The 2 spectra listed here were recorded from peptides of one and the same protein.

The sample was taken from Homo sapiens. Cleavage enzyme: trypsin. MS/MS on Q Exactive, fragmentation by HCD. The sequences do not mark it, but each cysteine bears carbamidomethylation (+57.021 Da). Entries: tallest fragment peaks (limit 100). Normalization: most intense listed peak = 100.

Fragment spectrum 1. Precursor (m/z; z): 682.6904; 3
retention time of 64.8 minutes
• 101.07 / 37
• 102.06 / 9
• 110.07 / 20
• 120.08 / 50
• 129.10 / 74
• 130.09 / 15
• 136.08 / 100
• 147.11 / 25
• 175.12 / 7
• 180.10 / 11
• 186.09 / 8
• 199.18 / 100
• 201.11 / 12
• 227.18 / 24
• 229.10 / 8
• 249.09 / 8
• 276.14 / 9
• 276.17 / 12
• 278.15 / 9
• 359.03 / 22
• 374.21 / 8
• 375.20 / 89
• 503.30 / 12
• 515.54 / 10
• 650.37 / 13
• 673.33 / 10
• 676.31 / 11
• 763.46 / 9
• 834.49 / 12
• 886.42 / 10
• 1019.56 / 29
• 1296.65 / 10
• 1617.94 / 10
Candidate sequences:
1) LIM[+15.9949]TFQNYGQALFKPMK, 99%
Peak annotations:
101.07: immonium Q
120.08: immonium F
129.10: y1-H2O+
130.09: y1-NH3+
136.08: immonium Y
147.11: y1+
186.09: int(GQ)
199.18: a2+
201.11: int(PM-CO)
227.18: b2+
229.10: int(PM)
249.09: int(M[+15.9949]T)
276.14: int(FQ)
276.17: int(FK)
278.15: y2+
374.21: b3+
375.20: y3+
503.30: y4+
650.37: y5+
763.46: y6+
834.49: y7+
1019.56: y9+
1296.65: y11+

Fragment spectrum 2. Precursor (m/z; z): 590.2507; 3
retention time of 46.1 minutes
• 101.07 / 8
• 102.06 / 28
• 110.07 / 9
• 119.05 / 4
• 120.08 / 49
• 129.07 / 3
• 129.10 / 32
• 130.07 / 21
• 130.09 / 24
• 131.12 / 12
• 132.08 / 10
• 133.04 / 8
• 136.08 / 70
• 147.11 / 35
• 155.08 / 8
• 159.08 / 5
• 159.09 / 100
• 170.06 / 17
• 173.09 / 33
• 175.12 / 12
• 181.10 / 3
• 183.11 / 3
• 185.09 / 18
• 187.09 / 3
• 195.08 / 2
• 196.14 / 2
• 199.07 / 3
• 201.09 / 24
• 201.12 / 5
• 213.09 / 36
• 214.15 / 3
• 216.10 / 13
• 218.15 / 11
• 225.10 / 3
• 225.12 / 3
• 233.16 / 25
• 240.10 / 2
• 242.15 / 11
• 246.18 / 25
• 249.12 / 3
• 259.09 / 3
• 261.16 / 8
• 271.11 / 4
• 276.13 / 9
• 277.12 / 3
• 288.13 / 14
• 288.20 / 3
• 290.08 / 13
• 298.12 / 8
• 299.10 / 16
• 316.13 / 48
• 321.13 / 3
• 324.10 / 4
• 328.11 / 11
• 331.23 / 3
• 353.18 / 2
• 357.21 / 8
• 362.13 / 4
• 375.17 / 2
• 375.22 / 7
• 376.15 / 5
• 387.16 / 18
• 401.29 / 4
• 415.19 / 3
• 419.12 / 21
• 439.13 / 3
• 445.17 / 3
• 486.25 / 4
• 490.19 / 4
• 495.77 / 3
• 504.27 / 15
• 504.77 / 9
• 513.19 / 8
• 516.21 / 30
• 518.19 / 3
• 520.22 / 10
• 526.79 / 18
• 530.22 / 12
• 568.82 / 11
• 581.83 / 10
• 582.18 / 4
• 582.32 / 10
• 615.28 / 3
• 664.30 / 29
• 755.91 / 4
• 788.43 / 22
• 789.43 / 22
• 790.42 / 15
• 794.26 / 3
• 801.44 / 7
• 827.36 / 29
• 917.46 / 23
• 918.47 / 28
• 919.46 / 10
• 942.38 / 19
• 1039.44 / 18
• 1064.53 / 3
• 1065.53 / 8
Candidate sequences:
1) AEWEVDPDYCEEVK, 99%
Peak annotations:
102.06: immonium E
129.10: y1-H2O+
130.09: y1-NH3+
133.04: immonium C(cam)
136.08: immonium Y
147.11: y1+
159.09: immonium W
173.09: a2+
201.09: b2+
246.18: y2+
328.11: int(DPD)
357.21: y3-H2O+
375.22: y3+
376.15: int(PDY)
387.16: b3+
419.12: int(CEE)
439.13: int(DYC)
445.17: int(EWE)
486.25: y4-H2O+
504.27: y4+
516.21: b4+
518.19: int(CEEV)
520.22: y8++
530.22: int(WEVD)
582.18: int(YCEE)
615.28: b5+
664.30: y5+
827.36: b7+
942.38: b8+
1039.44: y8+

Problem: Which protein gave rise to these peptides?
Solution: Extracellular serine/threonine protein kinase FAM20C (FAM20C, Q8IXL6).

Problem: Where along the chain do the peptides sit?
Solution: LIMTFQNYGQALFKPMK (272-288), AEWEVDPDYCEEVK (417-430).

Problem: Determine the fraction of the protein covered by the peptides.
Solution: They cover 31 of 584 residues (5%).